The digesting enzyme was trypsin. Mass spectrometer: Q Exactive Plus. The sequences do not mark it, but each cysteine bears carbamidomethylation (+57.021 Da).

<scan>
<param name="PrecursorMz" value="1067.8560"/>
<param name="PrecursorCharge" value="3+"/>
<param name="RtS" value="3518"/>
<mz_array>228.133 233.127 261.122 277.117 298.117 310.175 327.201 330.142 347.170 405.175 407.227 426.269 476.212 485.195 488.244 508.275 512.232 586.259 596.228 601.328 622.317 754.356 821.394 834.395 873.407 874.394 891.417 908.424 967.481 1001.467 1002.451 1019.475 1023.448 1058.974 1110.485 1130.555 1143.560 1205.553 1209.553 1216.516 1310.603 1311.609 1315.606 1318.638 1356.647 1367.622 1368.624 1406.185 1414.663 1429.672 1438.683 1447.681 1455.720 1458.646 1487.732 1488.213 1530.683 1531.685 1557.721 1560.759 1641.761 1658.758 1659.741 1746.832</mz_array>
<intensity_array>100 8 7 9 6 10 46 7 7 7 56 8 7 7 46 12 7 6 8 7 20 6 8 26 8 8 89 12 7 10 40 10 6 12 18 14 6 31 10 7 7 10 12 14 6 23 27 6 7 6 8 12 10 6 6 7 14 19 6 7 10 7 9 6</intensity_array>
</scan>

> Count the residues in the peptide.
It has 28 residues.

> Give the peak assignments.
310.175: y2 +YK, 407.227: y3 +P, 508.275: y4 +T, 622.317: y5 +N, 834.395: y7 +PD, 891.417: y8 +G, 1019.475: y9 +Q, 1205.553: y10 +W, 1318.638: y11 +L, 1447.681: y12 +E, 1560.759: y13 +I, 1746.832: y15 +AD, 228.133: b2 +VQ, 327.201: b3 +V, 426.269: b4 +V, 1130.555: b10, 1455.720: b13 +PLD, 821.394: b15^2+ +AD, 873.407: y8-H2O, 874.394: y8-NH3, 1001.467: y9-H2O, 1002.451: y9-NH3, 1429.672: y12-H2O, 1658.758: y14-NH3, 1438.683: b13-NH3, 233.127: int. PY-CO, 261.122: int. PY, 476.212: int. NTPY, 512.232: int. PLDAD

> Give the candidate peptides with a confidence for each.
VQVVM[Oxidation]NTEGRPLDADIELWQGPDNTPYK, confident

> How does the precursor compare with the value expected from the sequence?
The computed m/z is 1067.8556; the error is therefore +0.4 ppm.